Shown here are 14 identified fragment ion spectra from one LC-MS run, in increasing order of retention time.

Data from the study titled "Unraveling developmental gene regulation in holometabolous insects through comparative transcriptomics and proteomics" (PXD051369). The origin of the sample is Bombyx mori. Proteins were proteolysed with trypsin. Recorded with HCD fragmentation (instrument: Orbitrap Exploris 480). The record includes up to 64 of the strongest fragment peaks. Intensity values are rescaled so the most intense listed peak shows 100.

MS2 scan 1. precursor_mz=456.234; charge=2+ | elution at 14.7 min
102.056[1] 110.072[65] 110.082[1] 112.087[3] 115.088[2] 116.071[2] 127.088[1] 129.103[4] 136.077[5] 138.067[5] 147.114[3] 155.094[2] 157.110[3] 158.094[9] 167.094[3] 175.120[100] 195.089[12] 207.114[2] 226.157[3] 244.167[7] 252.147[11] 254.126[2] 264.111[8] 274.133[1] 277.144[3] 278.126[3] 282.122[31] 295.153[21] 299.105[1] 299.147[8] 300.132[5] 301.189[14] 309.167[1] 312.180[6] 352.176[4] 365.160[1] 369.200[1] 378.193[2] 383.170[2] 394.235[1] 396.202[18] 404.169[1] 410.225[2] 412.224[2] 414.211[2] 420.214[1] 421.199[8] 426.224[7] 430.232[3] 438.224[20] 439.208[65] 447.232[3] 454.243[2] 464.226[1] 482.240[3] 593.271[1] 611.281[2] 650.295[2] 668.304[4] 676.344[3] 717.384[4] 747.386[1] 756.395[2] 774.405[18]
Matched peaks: {"147.114": "y1", "244.167": "y2", "301.189": "y3", "430.232": "y4", "717.384": "y7", "774.405": "y8", "195.089": "b2", "282.122": "b3", "383.170": "b4", "482.240": "b5", "611.281": "b6", "668.304": "b7", "129.103": "y1-H2O", "226.157": "y2-H2O", "412.224": "y4-H2O", "756.395": "y8-H2O", "264.111": "b3-H2O", "365.160": "b4-H2O", "464.226": "b5-H2O", "593.271": "b6-H2O", "650.295": "b7-H2O", "167.094": "a2", "254.126": "a3", "454.243": "a5", "447.232": "precursor-H2O²⁺", "102.056": "immonium E", "110.072": "immonium H"}
Proposed peptide: HGSTVEGPK
Confidence in the match: 99%
Other candidates: none
Order not shown by the fragments: none

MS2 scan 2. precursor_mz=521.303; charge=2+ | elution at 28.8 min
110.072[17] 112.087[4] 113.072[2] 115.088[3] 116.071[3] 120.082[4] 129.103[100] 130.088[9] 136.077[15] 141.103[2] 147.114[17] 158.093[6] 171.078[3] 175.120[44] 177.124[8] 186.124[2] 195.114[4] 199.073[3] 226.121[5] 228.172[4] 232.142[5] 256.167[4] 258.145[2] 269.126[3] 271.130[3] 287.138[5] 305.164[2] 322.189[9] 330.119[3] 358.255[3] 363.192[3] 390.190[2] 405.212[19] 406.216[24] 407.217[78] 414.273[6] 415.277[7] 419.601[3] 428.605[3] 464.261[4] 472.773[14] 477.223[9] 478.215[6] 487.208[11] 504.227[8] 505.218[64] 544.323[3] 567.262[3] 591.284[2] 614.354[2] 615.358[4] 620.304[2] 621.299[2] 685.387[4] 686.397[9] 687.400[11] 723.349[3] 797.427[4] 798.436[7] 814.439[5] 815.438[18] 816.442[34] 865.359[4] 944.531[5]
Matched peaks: {"147.114": "y1", "414.273": "y4", "614.354": "y6", "685.387": "y7", "814.439": "y8", "228.172": "b2", "129.103": "y1-H2O", "130.088": "y1-NH3"}
Proposed peptide: VKEAAEGPLK
Confidence in the match: 90%
Other candidates: none
Order not shown by the fragments: V1-K2, A5-E6, G7-L9

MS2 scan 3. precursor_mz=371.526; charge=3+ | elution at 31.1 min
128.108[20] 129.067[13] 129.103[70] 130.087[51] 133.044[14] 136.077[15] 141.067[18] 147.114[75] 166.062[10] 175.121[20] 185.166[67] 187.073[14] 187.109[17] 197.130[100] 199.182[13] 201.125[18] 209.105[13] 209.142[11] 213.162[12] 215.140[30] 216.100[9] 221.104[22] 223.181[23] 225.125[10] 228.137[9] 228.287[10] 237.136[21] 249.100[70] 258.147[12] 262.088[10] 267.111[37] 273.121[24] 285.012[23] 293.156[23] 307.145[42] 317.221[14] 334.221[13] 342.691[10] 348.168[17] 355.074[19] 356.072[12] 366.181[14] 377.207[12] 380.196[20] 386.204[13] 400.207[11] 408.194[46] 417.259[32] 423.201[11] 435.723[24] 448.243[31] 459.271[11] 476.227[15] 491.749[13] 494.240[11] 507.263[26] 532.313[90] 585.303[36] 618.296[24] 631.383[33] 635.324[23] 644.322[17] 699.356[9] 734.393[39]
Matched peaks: {"147.114": "y1", "377.207": "y3", "448.243": "y4", "585.303": "y5", "293.156": "y5²⁺", "342.691": "y6²⁺", "400.207": "y7²⁺", "435.723": "y8²⁺", "129.103": "y1-H2O", "130.087": "y1-NH3", "258.147": "y2-H2O", "225.125": "b2-H2O", "215.140": "a2", "423.201": "int. ADVH"}
Proposed peptide: ELADVHATEK
Confidence in the match: 99%
Other candidates: none
Order not shown by the fragments: E1-L2, T8-E9
Likely interfering peptide: IQHVQVTC[Carbamidomethyl]K (3+, m/z 371.54): y2 307.145, y3 408.194, y4 507.263, y5 635.324, y6 734.393

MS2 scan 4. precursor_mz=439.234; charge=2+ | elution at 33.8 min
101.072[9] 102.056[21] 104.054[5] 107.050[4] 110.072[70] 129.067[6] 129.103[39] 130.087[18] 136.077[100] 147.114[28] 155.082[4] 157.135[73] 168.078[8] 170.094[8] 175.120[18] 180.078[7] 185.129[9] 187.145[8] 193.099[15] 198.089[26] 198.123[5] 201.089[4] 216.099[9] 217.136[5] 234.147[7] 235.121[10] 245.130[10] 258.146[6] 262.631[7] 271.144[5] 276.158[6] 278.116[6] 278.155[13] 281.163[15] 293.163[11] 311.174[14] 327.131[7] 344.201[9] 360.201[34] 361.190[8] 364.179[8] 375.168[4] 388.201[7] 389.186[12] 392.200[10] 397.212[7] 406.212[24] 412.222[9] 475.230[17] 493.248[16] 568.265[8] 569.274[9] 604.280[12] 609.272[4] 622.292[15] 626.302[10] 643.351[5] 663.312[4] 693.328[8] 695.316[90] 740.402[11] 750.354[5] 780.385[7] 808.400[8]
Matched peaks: {"147.114": "y1", "234.147": "y2", "397.212": "y3", "643.351": "y5", "740.402": "y6", "235.121": "b2", "129.103": "y1-H2O", "130.087": "y1-NH3", "364.179": "b3-H2O", "344.201": "int. PFV", "110.072": "immonium H", "136.077": "immonium Y"}
Proposed peptide: HPFVYSK
Confidence in the match: 99%
Other candidates: none
Order not shown by the fragments: F3-V4
Likely interfering peptide: KYNYGAETNMK (3+, m/z 440.21): y2 278.155, y3 392.200, b3 406.212, y4 493.248, b4 569.274, y5 622.292, b5 626.302, y6 693.328, y7 750.354

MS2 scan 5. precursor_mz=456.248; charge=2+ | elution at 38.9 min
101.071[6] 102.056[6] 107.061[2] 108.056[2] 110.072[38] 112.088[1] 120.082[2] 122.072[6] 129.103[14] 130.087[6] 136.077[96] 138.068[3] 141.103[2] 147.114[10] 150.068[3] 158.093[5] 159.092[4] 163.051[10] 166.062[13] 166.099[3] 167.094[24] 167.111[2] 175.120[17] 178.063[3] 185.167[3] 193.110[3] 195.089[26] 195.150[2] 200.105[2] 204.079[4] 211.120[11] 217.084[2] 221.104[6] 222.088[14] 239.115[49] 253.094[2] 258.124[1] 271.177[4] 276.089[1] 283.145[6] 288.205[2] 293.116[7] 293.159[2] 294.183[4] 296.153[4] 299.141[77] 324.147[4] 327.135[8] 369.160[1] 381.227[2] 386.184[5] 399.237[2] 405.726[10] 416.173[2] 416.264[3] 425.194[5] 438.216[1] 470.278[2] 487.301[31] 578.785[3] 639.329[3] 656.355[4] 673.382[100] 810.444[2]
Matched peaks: {"175.120": "y1", "288.205": "y2", "416.264": "y3", "487.301": "y4", "673.382": "y5", "810.444": "y6", "405.726": "y6²⁺", "239.115": "b2", "425.194": "b3", "158.093": "y1-NH3", "271.177": "y2-NH3", "399.237": "y3-NH3", "470.278": "y4-NH3", "656.355": "y5-NH3", "221.104": "b2-H2O", "211.120": "a2", "200.105": "int. AQ", "258.124": "int. WA", "296.153": "int. HW-CO", "324.147": "int. HW", "386.184": "int. WAQ", "101.071": "immonium Q", "110.072": "immonium H", "112.088": "immonium R-NH3", "159.092": "immonium W"}
Proposed peptide: THWAQIR
Confidence in the match: 99%
Other candidates: none
Order not shown by the fragments: none

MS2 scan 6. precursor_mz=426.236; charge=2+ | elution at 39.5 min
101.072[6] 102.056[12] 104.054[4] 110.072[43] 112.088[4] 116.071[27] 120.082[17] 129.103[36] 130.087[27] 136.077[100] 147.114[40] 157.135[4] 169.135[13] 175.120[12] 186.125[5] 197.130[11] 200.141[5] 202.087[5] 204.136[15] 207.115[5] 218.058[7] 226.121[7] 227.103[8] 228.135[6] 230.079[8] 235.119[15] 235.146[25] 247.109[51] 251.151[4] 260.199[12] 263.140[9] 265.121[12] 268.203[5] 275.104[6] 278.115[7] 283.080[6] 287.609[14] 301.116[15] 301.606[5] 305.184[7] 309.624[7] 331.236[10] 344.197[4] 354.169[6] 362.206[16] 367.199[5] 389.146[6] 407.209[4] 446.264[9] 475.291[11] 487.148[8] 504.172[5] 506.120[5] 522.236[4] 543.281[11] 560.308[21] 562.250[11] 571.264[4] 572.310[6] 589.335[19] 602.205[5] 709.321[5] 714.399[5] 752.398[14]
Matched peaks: {"147.114": "y1", "204.136": "y2", "305.184": "y3", "362.206": "y4", "475.291": "y5", "589.335": "y6", "752.398": "y7", "263.140": "b2", "129.103": "y1-H2O", "130.087": "y1-NH3", "186.125": "y2-H2O", "344.197": "y4-H2O", "572.310": "y6-NH3", "235.146": "a2", "136.077": "immonium Y"}
Proposed peptide: VYNLGTGK
Confidence in the match: 99%
Other candidates: none
Order not shown by the fragments: none

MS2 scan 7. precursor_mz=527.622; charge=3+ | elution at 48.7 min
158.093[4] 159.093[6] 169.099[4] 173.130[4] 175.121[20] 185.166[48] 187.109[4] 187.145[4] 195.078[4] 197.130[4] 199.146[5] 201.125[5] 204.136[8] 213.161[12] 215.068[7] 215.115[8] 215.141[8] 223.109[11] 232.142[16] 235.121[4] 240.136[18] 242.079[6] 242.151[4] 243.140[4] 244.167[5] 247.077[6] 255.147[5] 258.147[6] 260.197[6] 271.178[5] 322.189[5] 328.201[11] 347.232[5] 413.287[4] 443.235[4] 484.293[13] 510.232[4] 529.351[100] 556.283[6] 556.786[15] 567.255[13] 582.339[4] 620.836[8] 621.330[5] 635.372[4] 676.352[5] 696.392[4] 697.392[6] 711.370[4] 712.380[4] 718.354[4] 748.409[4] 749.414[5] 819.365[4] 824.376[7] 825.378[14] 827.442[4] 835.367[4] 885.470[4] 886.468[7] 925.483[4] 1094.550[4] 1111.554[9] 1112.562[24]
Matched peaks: {"260.197": "y2", "347.232": "y3", "748.409": "y6", "885.470": "y7", "443.235": "y7²⁺", "1111.554": "y9", "556.283": "y9²⁺", "213.161": "b2", "696.392": "b6", "1094.550": "y9-NH3", "676.352": "y11-NH3²⁺", "185.166": "a2", "159.093": "immonium W"}
Proposed peptide: VIEKPEHNTWSIK
Confidence in the match: 99%
Other candidates: none
Order not shown by the fragments: V1-I2, E3-K4, P5-E6, N8-W10, I12-K13

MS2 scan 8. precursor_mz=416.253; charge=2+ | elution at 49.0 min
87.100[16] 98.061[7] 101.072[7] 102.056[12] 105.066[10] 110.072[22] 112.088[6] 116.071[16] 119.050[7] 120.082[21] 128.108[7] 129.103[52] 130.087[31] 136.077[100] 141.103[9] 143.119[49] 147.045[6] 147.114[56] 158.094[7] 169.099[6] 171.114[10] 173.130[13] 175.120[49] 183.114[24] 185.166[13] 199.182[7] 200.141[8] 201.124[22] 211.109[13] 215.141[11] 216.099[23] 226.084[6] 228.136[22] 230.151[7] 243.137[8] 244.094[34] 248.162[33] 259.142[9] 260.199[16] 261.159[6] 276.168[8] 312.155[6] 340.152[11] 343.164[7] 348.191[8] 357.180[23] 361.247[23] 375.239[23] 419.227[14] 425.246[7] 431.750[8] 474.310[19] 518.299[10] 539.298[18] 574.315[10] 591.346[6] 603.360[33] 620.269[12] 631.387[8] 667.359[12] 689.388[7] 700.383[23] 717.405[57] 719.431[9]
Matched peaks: {"147.114": "y1", "261.159": "y3", "348.191": "y4", "419.227": "y5", "518.299": "y6", "631.387": "y7", "201.124": "b2", "129.103": "y1-H2O", "130.087": "y1-NH3", "183.114": "b2-H2O", "173.130": "a2"}
Proposed peptide: LSLVASGGK
Confidence in the match: 99%
Other candidates: none
Order not shown by the fragments: L1-S2

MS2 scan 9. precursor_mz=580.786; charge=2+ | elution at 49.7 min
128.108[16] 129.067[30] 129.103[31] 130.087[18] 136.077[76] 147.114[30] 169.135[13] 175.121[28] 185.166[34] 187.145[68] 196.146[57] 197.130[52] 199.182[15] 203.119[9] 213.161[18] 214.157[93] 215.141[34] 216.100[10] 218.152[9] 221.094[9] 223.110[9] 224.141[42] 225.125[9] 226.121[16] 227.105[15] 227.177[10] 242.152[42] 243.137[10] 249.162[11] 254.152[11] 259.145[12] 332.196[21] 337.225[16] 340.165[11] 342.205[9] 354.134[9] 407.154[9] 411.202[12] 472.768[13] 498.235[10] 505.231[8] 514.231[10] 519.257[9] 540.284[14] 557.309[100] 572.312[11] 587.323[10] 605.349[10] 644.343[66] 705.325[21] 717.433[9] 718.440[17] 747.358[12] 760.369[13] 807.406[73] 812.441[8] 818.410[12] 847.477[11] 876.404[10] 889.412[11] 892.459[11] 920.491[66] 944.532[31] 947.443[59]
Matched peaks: {"147.114": "y1", "514.231": "y4", "760.369": "y6", "889.412": "y7", "129.103": "y1-H2O", "130.087": "y1-NH3", "254.152": "b3-H2O"}
Proposed peptide: GTIEFVHDDK
Confidence in the match: 90%
Other candidates: none
Order not shown by the fragments: G1-I3, F5-V6, H7-D9

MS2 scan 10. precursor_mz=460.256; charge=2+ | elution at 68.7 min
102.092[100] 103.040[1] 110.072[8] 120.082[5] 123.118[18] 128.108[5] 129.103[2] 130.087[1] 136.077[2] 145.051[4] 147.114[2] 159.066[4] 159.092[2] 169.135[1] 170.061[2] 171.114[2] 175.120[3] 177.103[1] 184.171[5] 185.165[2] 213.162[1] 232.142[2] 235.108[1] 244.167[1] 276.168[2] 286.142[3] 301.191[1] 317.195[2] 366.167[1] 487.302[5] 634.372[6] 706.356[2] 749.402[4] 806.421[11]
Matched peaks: {"175.120": "y1", "317.195": "y3", "487.302": "y5", "634.372": "y6", "749.402": "y7", "806.421": "y8", "171.114": "b2", "286.142": "b3", "120.082": "immonium F"}
Proposed peptide: IGDFGLAAR
Confidence in the match: 99%
Other candidates: none
Order not shown by the fragments: G5-L6

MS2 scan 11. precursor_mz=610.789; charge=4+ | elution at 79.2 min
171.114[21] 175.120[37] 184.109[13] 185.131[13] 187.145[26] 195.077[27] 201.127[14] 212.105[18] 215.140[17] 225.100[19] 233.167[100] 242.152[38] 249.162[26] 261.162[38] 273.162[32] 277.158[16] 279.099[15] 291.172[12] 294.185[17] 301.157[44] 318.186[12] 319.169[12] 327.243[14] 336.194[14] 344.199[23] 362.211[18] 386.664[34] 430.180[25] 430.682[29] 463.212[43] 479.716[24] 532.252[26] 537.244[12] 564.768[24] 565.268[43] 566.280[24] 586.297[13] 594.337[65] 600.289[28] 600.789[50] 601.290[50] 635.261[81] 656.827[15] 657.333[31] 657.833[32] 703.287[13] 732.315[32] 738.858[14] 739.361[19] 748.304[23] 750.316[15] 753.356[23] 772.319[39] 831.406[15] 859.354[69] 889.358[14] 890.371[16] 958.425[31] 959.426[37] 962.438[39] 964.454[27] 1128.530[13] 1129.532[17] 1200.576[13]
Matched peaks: {"175.120": "y1", "463.212": "y4", "635.261": "y6", "772.319": "y7", "386.664": "y7²⁺", "859.354": "y8", "430.180": "y8²⁺", "958.425": "y9", "479.716": "y9²⁺", "1128.530": "y11", "564.768": "y11²⁺", "600.289": "y12²⁺", "656.827": "y13²⁺", "831.406": "y15²⁺", "212.105": "b2", "195.077": "b2-NH3", "184.109": "a2", "242.152": "int. LAG", "537.244": "int. PTNSH", "959.426": "y9 isotope", "1129.532": "y11 isotope"}
Proposed peptide: NPTNSHQWYLAGIVSHGDGC[Carbamidomethyl]AR
Confidence in the match: 99%
Other candidates: none
Order not shown by the fragments: N1-P2, T3-Q7, W8-Y9, G12-I13, G17-D18, G19-A21

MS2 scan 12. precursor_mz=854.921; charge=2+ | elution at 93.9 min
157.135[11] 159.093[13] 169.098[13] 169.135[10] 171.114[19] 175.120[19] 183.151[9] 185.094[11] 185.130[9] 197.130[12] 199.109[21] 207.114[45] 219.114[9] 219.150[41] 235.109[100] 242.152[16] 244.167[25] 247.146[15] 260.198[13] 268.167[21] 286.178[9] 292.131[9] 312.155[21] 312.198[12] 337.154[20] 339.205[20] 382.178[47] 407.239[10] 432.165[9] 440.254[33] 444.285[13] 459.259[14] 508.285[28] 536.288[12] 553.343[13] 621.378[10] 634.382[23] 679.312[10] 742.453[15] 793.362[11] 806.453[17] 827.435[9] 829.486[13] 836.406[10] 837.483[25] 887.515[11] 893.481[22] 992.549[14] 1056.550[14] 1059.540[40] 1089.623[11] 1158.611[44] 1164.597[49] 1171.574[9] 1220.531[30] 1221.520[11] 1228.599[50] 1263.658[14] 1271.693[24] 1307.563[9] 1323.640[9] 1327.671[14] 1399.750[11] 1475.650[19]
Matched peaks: {"260.198": "y2", "407.239": "y3", "508.285": "y4", "621.378": "y5", "806.453": "y7", "893.481": "y8", "1056.550": "y9", "1171.574": "y10", "1228.599": "y11", "1327.671": "y12", "235.109": "b2", "382.178": "b3", "444.285": "y4-CH4SO", "742.453": "y7-CH4SO", "829.486": "y8-CH4SO", "992.549": "y9-CH4SO", "1164.597": "y11-CH4SO", "207.114": "a2"}
Proposed peptide: YAFVGDYSGQITM[Oxidation]LK
Confidence in the match: 99%
Other candidates: none
Order not shown by the fragments: Y1-A2, G9-Q10, L14-K15

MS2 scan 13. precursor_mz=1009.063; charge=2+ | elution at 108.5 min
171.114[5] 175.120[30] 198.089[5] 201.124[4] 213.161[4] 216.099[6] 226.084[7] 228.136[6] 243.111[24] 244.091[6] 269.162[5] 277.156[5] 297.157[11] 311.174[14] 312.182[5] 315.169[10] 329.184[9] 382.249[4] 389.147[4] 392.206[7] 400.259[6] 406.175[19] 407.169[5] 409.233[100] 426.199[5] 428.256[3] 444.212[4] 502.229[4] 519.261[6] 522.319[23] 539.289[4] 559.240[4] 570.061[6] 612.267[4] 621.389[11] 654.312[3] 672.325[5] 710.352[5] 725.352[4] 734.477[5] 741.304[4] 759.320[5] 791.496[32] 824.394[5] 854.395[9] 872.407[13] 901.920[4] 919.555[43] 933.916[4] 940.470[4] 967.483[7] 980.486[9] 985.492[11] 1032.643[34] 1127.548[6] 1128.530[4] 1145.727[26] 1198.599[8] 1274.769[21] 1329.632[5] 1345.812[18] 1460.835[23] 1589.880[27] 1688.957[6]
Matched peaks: {"175.120": "y1", "312.182": "y2", "409.233": "y3", "522.319": "y4", "621.389": "y5", "734.477": "y6", "791.496": "y7", "919.555": "y8", "1032.643": "y9", "1145.727": "y10", "1274.769": "y11", "1345.812": "y12", "1460.835": "y13", "1589.880": "y14", "1688.957": "y15", "171.114": "b2", "228.136": "b3", "329.184": "b4", "428.256": "b5", "672.325": "b7", "872.407": "b9", "985.492": "b10", "392.206": "y3-NH3", "311.174": "b4-H2O", "539.289": "b6-H2O", "654.312": "b7-H2O", "725.352": "b8-H2O", "854.395": "b9-H2O", "967.483": "b10-H2O", "400.259": "a5", "198.089": "int. GGT-H2O", "201.124": "int. TV", "213.161": "int. LV", "216.099": "int. GGT", "315.169": "int. GGTV"}
Proposed peptide: IGGTVEDAELIQGLVIPHR
Confidence in the match: 99%
Other candidates: none
Order not shown by the fragments: I1-G2

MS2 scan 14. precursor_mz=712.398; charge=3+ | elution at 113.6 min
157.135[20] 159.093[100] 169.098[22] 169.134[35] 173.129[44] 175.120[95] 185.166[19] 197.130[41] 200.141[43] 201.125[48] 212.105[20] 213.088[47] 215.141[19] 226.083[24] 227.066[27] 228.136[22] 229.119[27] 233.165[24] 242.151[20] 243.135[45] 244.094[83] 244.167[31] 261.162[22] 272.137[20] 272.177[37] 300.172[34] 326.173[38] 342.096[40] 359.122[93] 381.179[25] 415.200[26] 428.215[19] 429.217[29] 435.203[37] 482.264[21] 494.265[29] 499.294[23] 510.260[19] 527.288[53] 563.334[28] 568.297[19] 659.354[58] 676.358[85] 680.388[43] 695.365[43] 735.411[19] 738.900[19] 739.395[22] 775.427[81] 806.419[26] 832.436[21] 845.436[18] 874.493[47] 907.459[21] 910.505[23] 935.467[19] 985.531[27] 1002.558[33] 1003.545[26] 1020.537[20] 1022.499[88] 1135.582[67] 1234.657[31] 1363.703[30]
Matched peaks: {"676.358": "y6", "775.427": "y7", "874.493": "y8", "1002.558": "y9", "428.215": "b4", "527.288": "b5", "695.365": "b7", "907.459": "b9", "1020.537": "b10", "985.531": "y9-NH3", "510.260": "b5-NH3", "157.135": "a2", "499.294": "a5", "326.173": "int. PDI", "381.179": "int. PAPD", "494.265": "int. PAPDI"}
Proposed peptide: LAENVPAPDIIQVVGEETLK
Confidence in the match: 90%
Other candidates: none
Order not shown by the fragments: L1-N4, P6-A7, P8-D9, G15-K20